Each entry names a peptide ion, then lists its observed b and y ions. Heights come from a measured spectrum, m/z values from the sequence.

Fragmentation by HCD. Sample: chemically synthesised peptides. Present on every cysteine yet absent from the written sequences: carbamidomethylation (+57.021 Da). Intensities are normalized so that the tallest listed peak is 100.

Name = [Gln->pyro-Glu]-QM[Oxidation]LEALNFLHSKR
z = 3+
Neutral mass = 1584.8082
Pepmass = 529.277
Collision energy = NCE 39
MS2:
175.119 : 40 <y1+>
259.075 : 100 <b2+>
264.156 : 8 <y4++>
303.214 : 10 <y2+>
320.698 : 6 <y5++>
372.159 : 21 <b3+>
390.246 : 36 <y3+>
394.232 : 13 <y6++>
451.254 : 28 <y7++>
507.796 : 18 <y8++>
527.305 : 73 <y4+>
543.314 : 30 <y9++>
607.836 : 15 <y10++>
640.389 : 44 <y5+>
787.457 : 33 <y6+>
901.500 : 49 <y7+>
1014.584 : 10 <y8+>
1085.621 : 8 <y9+>

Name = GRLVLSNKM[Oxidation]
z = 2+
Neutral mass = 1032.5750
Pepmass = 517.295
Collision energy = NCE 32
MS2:
166.053 : 87 <y1+>
214.130 : 16 <b2+>
294.148 : 37 <y2+>
313.703 : 2 <b6++>
327.214 : 10 <b3+>
370.724 : 1 <b7++>
408.191 : 6 <y3+>
426.282 : 52 <b4+>
434.772 : 5 <b8++>
495.223 : 13 <y4+>
539.366 : 89 <b5+>
608.307 : 7 <y5+>
626.398 : 58 <b6+>
707.376 : 3 <y6+>
740.441 : 100 <b7+>
820.460 : 3 <y7+>
868.536 : 69 <b8+>

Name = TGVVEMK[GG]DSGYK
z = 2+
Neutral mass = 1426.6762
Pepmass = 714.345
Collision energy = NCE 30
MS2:
147.113 : 11 <y1+>
159.076 : 22 <b2+>
258.145 : 81 <b3+>
310.176 : 4 <y2+>
357.213 : 11 <b4+>
367.198 : 8 <y3+>
454.230 : 23 <y4+>
471.721 : 7 <y7++>
486.256 : 7 <b5+>
536.242 : 5 <y8++>
569.257 : 21 <y5+>
585.777 : 31 <y9++>
617.296 : 2 <b6+>
635.311 : 9 <y10++>
663.822 : 5 <y11++>
811.394 : 31 <y6+>
859.434 : 3 <b7+>
942.435 : 58 <y7+>
974.461 : 4 <b8+>
1071.478 : 100 <y8+>
1118.515 : 2 <b10+>
1170.546 : 65 <y9+>
1269.614 : 4 <y10+>

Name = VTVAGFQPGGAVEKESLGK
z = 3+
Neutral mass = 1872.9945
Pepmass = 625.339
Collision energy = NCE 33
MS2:
147.113 : 3 <y1+>
201.123 : 35 <b2+>
204.134 : 12 <y2+>
300.192 : 3 <b3+>
317.218 : 3 <y3+>
371.229 : 3 <b4+>
404.250 : 6 <y4+>
509.282 : 2 <y10++>
533.293 : 4 <y5+>
537.793 : 4 <y11++>
586.320 : 73 <y12++>
650.349 : 5 <y13++>
661.388 : 9 <y6+>
723.883 : 4 <y14++>
752.394 : 18 <y15++>
779.399 : 4 <b16++>
787.912 : 27 <y16++>
790.430 : 11 <y7+>
837.446 : 8 <y17++>
887.970 : 3 <y18++>
889.499 : 8 <y8+>
960.536 : 3 <y9+>
1017.557 : 6 <y10+>
1074.579 : 10 <y11+>
1171.632 : 100 <y12+>

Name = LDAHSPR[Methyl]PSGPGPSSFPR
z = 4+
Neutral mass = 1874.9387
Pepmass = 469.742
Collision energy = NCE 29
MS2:
175.119 : 5 <y1+>
229.118 : 5 <b2+>
272.172 : 21 <y2+>
345.682 : 10 <y6++>
396.212 : 2 <b7++>
419.240 : 16 <y3+>
437.214 : 8 <b4+>
444.738 : 2 <b8++>
488.254 : 3 <b9++>
506.272 : 33 <y4+>
516.765 : 38 <b10++>
524.246 : 6 <b5+>
565.291 : 2 <b11++>
588.292 : 2 <y17+++>
593.304 : 29 <y5+>
593.802 : 100 <b12++>
685.844 : 2 <b14++>
690.357 : 4 <y6+>
729.360 : 7 <b15++>
747.378 : 4 <y7+>

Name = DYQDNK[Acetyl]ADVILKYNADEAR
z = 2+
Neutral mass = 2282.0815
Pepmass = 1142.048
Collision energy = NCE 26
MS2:
175.119 : 12 <y1+>
246.156 : 28 <y2+>
279.098 : 4 <b2+>
375.199 : 42 <y3+>
407.156 : 8 <b3+>
490.226 : 13 <y4+>
522.183 : 3 <b4+>
561.263 : 12 <y5+>
636.226 : 15 <b5+>
675.306 : 42 <y6+>
739.386 : 3 <y13++>
806.332 : 40 <b6+>
824.439 : 12 <y14++>
838.369 : 100 <y7+>
877.369 : 17 <b7+>
881.460 : 87 <y15++>
938.974 : 30 <y16++>
966.464 : 74 <y8+>
992.396 : 24 <b8+>
1003.003 : 27 <y17++>
1079.548 : 83 <y9+>
1084.535 : 72 <y18++>
1091.464 : 25 <b9+>
1192.632 : 65 <y10+>
1204.548 : 23 <b10+>
1291.700 : 48 <y11+>
1317.632 : 10 <b11+>
1406.727 : 39 <y12+>
1477.765 : 51 <y13+>
1608.790 : 10 <b13+>
1647.870 : 5 <y14+>
1722.833 : 3 <b14+>
1876.940 : 3 <y16+>
1908.897 : 3 <b16+>

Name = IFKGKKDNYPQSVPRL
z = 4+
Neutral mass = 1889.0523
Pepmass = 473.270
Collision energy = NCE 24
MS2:
132.102 : 2 <y1+>
193.132 : 5 <y3++>
261.160 : 3 <b2+>
385.256 : 100 <y3+>
397.889 : 5 <b10+++>
398.737 : 2 <y7++>
440.575 : 15 <b11+++>
469.586 : 12 <b12+++>
482.268 : 1 <y12+++>
484.324 : 7 <y4+>
502.609 : 2 <b13+++>
547.803 : 9 <b9++>
571.356 : 29 <y5+>
586.993 : 2 <b15+++>
592.997 : 3 <y15+++>
596.330 : 6 <b10++>
660.359 : 9 <b11++>
699.415 : 2 <y6+>
703.875 : 31 <b12++>